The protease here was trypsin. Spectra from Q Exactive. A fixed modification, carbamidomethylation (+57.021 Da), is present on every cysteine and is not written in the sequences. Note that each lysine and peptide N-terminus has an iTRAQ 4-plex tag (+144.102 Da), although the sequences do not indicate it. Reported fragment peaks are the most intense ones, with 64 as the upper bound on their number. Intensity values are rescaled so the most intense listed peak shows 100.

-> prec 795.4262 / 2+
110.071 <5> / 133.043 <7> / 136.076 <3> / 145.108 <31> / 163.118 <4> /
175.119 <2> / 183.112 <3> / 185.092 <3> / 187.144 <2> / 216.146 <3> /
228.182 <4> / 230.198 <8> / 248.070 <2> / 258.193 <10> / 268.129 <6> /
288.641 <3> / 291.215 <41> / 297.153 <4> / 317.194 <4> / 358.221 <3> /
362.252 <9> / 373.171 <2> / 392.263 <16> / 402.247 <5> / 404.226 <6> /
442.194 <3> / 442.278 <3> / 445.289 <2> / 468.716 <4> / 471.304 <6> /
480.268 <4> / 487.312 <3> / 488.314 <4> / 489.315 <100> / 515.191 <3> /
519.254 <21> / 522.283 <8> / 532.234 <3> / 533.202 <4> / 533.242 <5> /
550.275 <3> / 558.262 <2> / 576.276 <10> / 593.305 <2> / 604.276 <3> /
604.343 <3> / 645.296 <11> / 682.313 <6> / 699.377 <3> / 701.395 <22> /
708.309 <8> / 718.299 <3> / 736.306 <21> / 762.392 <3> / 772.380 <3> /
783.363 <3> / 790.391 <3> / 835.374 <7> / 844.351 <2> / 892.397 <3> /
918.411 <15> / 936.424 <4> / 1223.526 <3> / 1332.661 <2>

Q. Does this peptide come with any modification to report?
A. No, nothing to report.

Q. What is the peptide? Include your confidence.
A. LPSTSCVPDPTK
How sure: confident

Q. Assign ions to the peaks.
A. 133.043 (imm(C(cam))), 145.108 (tag ion), 185.092 (PS internal), 230.198 (a1), 248.070 (SC internal), 258.193 (b1), 291.215 (y1), 373.171 (PSTS internal), 392.263 (y2), 442.278 (b3), 471.304 (y3-H2O), 489.315 (y3), 533.202 (PSTSC internal), 604.343 (y4), 701.395 (y5), 762.392 (a6), 772.380 (b6-H2O), 790.391 (b6), 1332.661 (y11)

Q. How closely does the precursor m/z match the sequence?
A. Expected m/z 795.4260; deviation +0.3 ppm.

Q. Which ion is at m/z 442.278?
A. For m/z 442.278, the assignment is b3: the first 3 residues (LPS), charge 1+.